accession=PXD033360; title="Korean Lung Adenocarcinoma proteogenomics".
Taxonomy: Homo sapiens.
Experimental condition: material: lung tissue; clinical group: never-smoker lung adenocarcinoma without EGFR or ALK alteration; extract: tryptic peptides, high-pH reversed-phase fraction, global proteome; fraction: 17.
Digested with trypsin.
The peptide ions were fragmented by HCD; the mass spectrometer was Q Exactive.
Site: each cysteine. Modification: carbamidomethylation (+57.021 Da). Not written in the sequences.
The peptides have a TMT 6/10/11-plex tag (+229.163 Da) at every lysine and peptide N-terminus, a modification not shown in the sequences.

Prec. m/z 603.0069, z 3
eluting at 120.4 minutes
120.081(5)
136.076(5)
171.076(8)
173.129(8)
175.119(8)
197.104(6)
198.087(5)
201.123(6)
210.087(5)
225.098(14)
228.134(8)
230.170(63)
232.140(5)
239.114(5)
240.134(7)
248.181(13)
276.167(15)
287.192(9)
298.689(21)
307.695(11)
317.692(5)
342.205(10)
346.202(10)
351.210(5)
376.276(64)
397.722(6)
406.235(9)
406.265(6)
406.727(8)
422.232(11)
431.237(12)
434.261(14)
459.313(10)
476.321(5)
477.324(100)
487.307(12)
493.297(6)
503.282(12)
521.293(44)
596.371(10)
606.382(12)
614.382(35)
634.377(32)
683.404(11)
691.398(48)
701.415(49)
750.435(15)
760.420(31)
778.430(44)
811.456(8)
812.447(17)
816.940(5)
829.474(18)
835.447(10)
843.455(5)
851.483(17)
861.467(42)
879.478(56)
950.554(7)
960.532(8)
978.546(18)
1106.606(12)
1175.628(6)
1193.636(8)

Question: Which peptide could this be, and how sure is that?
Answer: GFSLGSTVQSHTK
Chance of being right: 0.99

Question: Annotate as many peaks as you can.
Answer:
120.081  imm. F
173.129  int(SL-CO)
197.104  int(SH-CO)
201.123  int(SL)
225.098  int(SH)
228.134  int(VQ)
230.170  cleaved tag
239.114  int(HT)
287.192  b1
298.689  y3-H2O 2+
307.695  y3 2+
342.205  y4-H2O 2+
351.210  y4 2+
376.276  y1
406.235  y5-H2O 2+
406.265  a2
406.727  y5-NH3 2+
434.261  b2
459.313  y2-H2O
477.324  y2
493.297  a3
503.282  b3-H2O
521.293  b3
596.371  y3-H2O
606.382  a4
614.382  y3
634.377  b4
683.404  y4-H2O
691.398  b5
701.415  y4
750.435  a6
760.420  b6-H2O
778.430  b6
811.456  y5-H2O
812.447  y5-NH3
829.474  y5
851.483  a7
861.467  b7-H2O
879.478  b7
950.554  a8
960.532  b8-H2O
978.546  b8
1106.606  b9
1175.628  b10-H2O
1193.636  b10

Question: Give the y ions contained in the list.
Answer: y1, y2, y3, y4 and y5.